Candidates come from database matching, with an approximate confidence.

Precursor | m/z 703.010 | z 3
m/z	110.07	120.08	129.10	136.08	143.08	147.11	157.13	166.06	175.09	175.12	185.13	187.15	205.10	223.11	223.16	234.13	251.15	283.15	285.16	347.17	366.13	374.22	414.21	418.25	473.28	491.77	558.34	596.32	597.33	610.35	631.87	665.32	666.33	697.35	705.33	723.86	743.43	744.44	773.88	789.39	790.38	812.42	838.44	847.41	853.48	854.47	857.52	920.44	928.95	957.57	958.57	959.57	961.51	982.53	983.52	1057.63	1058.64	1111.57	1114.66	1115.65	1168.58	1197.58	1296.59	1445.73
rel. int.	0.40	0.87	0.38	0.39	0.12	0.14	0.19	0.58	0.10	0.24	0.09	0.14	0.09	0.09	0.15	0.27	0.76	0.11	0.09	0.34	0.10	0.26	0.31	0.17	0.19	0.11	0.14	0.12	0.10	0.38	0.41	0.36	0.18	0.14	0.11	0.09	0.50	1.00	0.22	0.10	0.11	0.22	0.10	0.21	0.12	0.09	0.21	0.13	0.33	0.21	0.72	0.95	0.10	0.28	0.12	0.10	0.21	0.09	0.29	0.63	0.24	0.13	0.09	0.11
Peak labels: y1 (175.12); y3 (374.22); y4 (473.28); y5 (610.35); y6 (812.42); y8 (982.53); y8(2+) (491.77); y9 (1111.57); y10 (1168.58); y11(2+) (666.33); y13(2+) (773.88); y14(2+) (847.41); y15(2+) (928.95); y16(3+) (665.32); b2 (251.15); b3 (414.21); y15-NH3(2+) (920.44); a2 (223.16); parent-NH3(3+) (697.35); immonium H (110.07); immonium F (120.08); immonium Y (136.08)
Match: IHYFTNYGEGLW[+15.9949]HVAQR (0.90)
PTMs: oxidation on W12; Calculated mass: 2106.0072 Da; Matched intensity: 40%; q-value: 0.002

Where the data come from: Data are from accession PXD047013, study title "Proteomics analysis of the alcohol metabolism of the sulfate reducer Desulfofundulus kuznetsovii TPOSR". The sample comes from Desulfofundulus sp. TPOSR. The sample: strain: TPOSR (DSM 110707); genome: GCF_011393055.1; material: cells; treatment: lactate (20 mM) as electron donor; time: mid-exponential phase. Digested with trypsin. Instrument: Orbitrap Exploris 480, HCD.